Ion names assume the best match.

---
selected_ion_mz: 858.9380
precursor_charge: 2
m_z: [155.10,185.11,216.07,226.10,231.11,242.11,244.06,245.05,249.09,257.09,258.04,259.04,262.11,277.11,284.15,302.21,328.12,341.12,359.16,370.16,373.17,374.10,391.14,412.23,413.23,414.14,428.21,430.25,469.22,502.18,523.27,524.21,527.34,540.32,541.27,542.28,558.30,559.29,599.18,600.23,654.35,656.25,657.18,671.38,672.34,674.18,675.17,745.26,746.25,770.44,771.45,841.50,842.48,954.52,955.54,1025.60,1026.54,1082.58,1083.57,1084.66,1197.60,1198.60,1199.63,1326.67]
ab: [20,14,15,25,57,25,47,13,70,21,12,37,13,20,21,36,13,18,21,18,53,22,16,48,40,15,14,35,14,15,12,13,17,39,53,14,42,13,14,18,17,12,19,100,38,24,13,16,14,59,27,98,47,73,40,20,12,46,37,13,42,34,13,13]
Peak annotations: 155.10 [y1]; 302.21 [y2]; 430.25 [y3]; 558.30 [y4]; 671.38 [y5]; 770.44 [y6]; 841.50 [y7]; 954.52 [y8]; 1025.60 [y9]; 1082.58 [y10]; 1197.60 [y11]; 1326.67 [y12]; 277.11 [b2]; 391.14 [b3]; 284.15 [y2-H2O]; 412.23 [y3-H2O]; 540.32 [y4-H2O]; 654.35 [y5-NH3]; 259.04 [b2-H2O]; 373.17 [b3-H2O]; 502.18 [b4-H2O]; 674.18 [b6-H2O]; 745.26 [b7-H2O]; 249.09 [a2]; 559.29 [y4 13C]; 672.34 [y5 13C]; 771.45 [y6 13C]; 842.48 [y7 13C]; 955.54 [y8 13C]; 1026.54 [y9 13C]; 1083.57 [y10 13C]; 1198.60 [y11 13C]
Sequences that fit:
- EFNEDGALAVLQQFK(+8) [99%]
Mods: a heavy SILAC label on K15
Chemical formula: C71[13C]6H117N17[15N]2O25
Monoisotopic mass: 1715.8610 Da
Precursor mass error: +0.3 ppm
Explained intensity: 65%
Bond coverage: 13 of 14
Protein match: Heterogeneous nuclear ribonucleoprotein Q (SYNCRIP, O60506)
Protein positions: 67-81
Organism: Homo sapiens
Observed mass: 1715.861 Da

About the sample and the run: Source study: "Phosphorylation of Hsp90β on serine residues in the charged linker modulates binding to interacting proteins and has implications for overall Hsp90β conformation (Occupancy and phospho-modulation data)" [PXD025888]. Sample species: Homo sapiens. Mass spectrometer used: Orbitrap Fusion. Expect fragment mass errors of up to 0.5 m/z.